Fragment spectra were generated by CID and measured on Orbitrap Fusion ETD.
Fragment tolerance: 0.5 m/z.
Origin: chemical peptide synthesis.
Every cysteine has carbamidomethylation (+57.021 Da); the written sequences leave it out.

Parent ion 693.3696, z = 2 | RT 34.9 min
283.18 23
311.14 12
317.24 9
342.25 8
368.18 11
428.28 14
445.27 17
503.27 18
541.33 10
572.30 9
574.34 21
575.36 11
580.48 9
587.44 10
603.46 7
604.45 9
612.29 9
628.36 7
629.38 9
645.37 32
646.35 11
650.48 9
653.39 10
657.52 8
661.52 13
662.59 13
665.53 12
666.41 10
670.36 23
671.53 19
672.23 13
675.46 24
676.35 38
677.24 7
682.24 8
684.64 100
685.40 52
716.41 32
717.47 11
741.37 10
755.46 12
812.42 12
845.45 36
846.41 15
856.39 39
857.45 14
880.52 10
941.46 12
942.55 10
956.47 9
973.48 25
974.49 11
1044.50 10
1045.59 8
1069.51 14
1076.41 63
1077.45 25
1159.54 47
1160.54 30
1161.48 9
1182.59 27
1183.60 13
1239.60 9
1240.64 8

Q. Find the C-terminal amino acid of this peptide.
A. K, lysine.

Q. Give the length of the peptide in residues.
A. 13 residues long.

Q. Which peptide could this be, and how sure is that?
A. LIDAQEAAEQLGK (prob. 0.99)

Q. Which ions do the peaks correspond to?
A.
317.24: y3+
342.25: b3+
428.28: y4-NH3+
445.27: y4+
541.33: b5+
574.34: y5+
580.48: y11++
628.36: y6-NH3+
645.37: y6+
646.35: y6+ iso1
653.39: b6-NH3+
670.36: b6+
684.64: precursor-H2O++
716.41: y7+
717.47: y7+ iso1
741.37: b7+
812.42: b8+
845.45: y8+
846.41: y8+ iso1
941.46: b9+
956.47: y9-NH3+
973.48: y9+
974.49: y9+ iso1
1044.50: y10+
1045.59: y10+ iso1
1069.51: b10+
1159.54: y11+
1160.54: y11+ iso1
1182.59: b11+
1183.60: b11+ iso1
1239.60: b12+
1240.64: b12+ iso1

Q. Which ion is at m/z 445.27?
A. That peak, m/z 445.27, is y4+: the last 4 residues (QLGK), charge 1+.